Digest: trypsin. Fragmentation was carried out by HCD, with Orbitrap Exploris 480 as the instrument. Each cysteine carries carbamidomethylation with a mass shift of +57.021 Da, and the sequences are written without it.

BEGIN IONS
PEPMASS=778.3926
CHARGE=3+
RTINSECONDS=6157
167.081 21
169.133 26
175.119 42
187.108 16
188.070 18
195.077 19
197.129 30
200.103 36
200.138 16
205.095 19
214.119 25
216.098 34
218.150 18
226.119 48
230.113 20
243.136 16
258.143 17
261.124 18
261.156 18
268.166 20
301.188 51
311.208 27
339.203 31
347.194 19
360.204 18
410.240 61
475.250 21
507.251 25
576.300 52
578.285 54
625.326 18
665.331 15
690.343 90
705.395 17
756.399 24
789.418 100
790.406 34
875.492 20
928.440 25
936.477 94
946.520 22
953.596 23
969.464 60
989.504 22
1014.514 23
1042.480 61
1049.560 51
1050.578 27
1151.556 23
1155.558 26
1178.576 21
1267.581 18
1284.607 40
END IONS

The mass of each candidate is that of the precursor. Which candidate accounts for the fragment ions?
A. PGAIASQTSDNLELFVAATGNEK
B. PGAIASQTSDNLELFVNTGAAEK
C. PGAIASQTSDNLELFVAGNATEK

B. Tally of matched b and y ions: 12 for A, 15 for B and 12 for C.

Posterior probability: 99%
What each peak is:
- 200.10: int. GAA
- 214.12: int. VN
- 216.10: int. SQ
- 226.12: b3
- 230.11: int. QT
- 243.14: int. LE
- 258.14: y2-H2O
- 311.21: a4
- 339.20: b4
- 347.19: y3
- 410.24: b5
- 475.25: y5
- 576.30: y6
- 625.33: b7
- 690.34: y7
- 789.42: y8
- 928.44: b10
- 936.48: y9
- 1042.48: b11
- 1049.56: y10
- 1155.56: b12
- 1267.58: b13-NH3
- 1284.61: b13